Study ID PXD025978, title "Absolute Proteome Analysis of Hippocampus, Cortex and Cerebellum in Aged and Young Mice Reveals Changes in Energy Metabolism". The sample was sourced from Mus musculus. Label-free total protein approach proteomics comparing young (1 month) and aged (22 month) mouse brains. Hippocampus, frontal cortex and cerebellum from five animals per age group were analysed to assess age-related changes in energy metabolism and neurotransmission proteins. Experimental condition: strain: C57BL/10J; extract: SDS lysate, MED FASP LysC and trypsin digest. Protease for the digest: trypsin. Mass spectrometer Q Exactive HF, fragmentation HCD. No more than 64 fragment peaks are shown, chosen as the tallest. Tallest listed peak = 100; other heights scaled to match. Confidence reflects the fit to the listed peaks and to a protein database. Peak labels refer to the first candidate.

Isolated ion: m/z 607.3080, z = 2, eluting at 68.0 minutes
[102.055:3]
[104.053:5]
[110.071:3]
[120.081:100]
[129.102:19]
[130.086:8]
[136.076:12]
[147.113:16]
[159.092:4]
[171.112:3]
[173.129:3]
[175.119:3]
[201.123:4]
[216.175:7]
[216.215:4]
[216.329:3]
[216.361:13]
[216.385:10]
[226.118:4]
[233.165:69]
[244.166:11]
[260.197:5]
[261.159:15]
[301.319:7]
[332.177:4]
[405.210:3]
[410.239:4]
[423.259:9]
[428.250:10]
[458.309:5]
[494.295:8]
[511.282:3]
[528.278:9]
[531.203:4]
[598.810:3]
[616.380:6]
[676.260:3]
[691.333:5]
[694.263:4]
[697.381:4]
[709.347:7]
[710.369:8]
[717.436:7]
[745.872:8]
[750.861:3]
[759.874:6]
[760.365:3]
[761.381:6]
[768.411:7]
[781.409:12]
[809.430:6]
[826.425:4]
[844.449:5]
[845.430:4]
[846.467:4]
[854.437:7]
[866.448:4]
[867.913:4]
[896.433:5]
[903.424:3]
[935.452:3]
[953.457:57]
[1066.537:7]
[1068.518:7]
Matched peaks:
mz,ion
102.055,immonium E
120.081,immonium F
129.102,y(1)-H2O
130.086,y(1)-NH3
136.076,immonium Y
147.113,y(1)
171.112,LG internal
233.165,a(2)
260.197,y(2)
261.159,b(2)
423.259,y(3)
494.295,y(4)
710.369,y(6)
781.409,y(7)
896.433,y(8)
935.452,y(9)-H2O
953.457,y(9)
1066.537,y(10)
Peptide: FLGDASEAYLK
Estimated probability: 0.99
Modifications: none
Calculated mass: 1212.6027 Da
Matched intensity: 60%
Bond coverage: 9 of 10
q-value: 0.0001
Precursor neutral mass: 1212.601 Da
Order not fixed by the main ion series: S6-E7